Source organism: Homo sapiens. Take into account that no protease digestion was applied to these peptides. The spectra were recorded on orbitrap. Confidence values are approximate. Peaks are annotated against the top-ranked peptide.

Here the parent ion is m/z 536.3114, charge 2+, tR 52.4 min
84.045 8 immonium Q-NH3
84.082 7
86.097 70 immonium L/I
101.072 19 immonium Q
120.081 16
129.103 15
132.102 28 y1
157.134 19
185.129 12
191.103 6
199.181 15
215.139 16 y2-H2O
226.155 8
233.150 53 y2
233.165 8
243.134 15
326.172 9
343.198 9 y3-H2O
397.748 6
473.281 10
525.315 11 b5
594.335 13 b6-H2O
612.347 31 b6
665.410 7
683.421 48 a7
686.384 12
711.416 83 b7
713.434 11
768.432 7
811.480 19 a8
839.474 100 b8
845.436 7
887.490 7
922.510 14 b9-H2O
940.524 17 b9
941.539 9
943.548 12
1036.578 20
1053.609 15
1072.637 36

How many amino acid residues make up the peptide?
Residue count: 10.

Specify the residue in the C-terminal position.
L/I = leucine or isoleucine.

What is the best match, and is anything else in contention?
APRTVSVQTL (0.99)

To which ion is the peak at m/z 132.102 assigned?
The ion observed at m/z 132.102 is y1. It represents the last residue (L), charge 1+.

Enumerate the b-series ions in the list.
b5, b6, b7, b8 and b9.